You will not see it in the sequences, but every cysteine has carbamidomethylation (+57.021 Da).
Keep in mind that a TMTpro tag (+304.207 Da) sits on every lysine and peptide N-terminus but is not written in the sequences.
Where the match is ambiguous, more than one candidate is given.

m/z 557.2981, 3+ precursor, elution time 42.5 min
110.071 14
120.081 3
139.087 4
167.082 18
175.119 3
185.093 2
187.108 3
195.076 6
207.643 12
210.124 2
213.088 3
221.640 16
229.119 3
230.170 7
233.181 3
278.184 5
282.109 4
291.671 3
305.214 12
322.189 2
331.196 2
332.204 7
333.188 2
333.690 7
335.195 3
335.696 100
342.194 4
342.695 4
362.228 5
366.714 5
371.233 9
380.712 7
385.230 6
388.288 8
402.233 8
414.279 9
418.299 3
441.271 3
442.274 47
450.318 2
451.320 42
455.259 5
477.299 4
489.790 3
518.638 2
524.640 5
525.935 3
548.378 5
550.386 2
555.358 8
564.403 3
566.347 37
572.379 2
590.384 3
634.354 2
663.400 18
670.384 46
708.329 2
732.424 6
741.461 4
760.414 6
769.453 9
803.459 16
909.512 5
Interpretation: HLDVAS(+79.97)PDK
ID confidence: 99%
Competing matches: none found
Formula: C58[13C]14H119N14[15N]4O24P; Theoretical neutral mass: 1668.8733 Da; Precursor error: -0.5 ppm; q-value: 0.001
Labelled peaks:
451.320 → y1 +K
566.347 → y2 +D
663.400 → y3 +P
332.204 → y3(2+)
442.274 → b1 +H
221.640 → b1(2+)
555.358 → b2 +L
278.184 → b2(2+)
670.384 → b3 +D
335.696 → b3(2+)
769.453 → b4 +V
385.230 → b4(2+)
732.424 → y4-H3PO4
366.714 → y4-H3PO4(2+)
803.459 → y5-H3PO4
402.233 → y5-H3PO4(2+)
909.512 → b6-H3PO4
455.259 → b6-H3PO4(2+)
414.279 → a1
741.461 → a4
524.640 → prec-H3PO4(3+)
185.093 → int PD-CO
213.088 → int PD
229.119 → int LD
110.071 → Imm-H
305.214 → intact tag

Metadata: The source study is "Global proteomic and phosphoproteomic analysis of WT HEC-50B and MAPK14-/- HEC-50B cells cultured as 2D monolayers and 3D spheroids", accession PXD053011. The material is from Homo sapiens. The enzyme used for digestion was trypsin. Fragment spectra were generated by HCD and measured on Orbitrap Exploris 480.